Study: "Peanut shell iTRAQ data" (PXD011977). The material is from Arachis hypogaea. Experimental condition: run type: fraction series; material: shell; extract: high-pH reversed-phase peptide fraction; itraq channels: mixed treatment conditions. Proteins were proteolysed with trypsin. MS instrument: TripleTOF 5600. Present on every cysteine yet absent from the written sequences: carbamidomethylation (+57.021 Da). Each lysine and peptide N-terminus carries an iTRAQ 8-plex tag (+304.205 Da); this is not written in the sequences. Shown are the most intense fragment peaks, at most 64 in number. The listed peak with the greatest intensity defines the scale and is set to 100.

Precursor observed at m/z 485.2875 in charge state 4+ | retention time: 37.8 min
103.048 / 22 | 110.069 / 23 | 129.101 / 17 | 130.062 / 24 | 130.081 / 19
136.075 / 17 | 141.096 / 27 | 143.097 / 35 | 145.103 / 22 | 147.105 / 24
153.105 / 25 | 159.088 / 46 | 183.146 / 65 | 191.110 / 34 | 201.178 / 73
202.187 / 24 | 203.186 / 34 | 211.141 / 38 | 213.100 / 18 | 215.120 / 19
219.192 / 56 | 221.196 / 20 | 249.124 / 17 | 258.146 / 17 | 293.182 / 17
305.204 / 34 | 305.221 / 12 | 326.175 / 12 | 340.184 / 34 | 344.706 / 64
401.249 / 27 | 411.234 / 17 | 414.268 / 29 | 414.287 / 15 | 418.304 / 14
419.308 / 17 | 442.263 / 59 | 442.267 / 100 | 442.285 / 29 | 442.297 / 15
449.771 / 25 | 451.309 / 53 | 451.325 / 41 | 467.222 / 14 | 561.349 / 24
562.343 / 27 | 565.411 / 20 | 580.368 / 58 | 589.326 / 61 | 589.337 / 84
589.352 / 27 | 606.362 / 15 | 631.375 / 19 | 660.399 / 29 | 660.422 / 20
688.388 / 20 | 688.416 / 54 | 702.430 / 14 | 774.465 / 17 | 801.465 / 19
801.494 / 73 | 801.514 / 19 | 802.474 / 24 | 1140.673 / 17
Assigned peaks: 110.07 -> immonium H | 340.18 -> internal-PIE | 344.71 -> b3^2+ | 401.25 -> b4^2+ | 442.27 -> b1 | 449.77 -> b5^2+ | 451.33 -> y1 | 561.35 -> a2 | 562.34 -> y2-H2O | 580.37 -> y2 | 589.34 -> b2 | 606.36 -> b8^2+ | 660.42 -> a3 | 688.42 -> b3 | 801.49 -> b4 | 1140.67 -> b7
Peptide: HFVLPIEAFEK
P(correct): 99%
Mods: only the fixed ones; Formula: C79[13C]14H144N20[15N]2O22; Monoisotopic mass: 1937.1236 Da; Precursor mass error: -1.4 ppm; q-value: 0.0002; Stretches of unproven order: I6-E7